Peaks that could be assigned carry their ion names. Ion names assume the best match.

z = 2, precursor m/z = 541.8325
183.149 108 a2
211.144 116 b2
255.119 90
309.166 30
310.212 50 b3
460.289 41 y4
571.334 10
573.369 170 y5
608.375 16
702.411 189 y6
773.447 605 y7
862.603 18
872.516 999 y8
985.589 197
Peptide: PLVAEITALR, probability 99%
Modifications: none | Precursor error: +0.8 ppm | Cleavages seen: 5 of 9 | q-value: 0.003 | Protein: PgiA protein (pgiA, A0AAI8ZIK9) | Residues: 62-71 | Species: Clavibacter nebraskensis | Observed mass: 1081.650 Da | Residues the ladder does not order: P1-L2, T7-R10

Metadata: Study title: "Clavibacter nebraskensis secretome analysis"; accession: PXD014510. Species sampled: Clavibacter nebraskensis NCPPB 2581. Sample conditions: material: bacterial secretome; strain: DOAB232 (weakly aggressive); medium: tomato xylem sap (non-host). Proteins were cut into peptides with trypsin. Spectrometer: Q Exactive.